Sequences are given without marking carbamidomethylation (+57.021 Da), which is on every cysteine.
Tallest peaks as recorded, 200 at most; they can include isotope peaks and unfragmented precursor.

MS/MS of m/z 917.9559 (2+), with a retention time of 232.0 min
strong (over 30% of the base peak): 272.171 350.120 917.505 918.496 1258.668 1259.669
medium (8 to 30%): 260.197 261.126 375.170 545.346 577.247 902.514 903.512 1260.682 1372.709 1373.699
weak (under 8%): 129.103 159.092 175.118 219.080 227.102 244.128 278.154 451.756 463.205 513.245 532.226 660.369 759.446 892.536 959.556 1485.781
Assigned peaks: 260.197: y2; 545.346: y4; 660.369: y5; 759.446: y6; 959.556: y8; 1258.668: y11; 1372.709: y12; 219.080: b2; 350.120: b3; 463.205: b4; 577.247: b5; 129.103: y1-H2O; 159.092: imm. W; 1259.669: y11 13C; 1260.682: y11 13C2
Plausible peptides:
1) M[Oxidation]AMLNPSDSIVDWVLK | good, 95%
2) MAM[Oxidation]LNPSDSIVDWVLK | speculative, 5%
Positional isomers that this scan does not fully resolve.
Chemical formula: C81H131N19O25S2
Calculated monoisotopic mass: 1833.9005 Da
Bond coverage: 9 of 15
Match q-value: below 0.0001

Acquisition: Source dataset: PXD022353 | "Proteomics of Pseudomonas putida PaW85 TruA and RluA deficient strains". Sample organism: Pseudomonas putida KT2440. Sample details: strain: PaW85 (KT2440 isogenic); material: whole cells; genotype: rluA deletion; medium: M9 glucose + casamino acids; time: mid-log phase. Digestion was done with trypsin. The measurements were made on LTQ Orbitrap XL.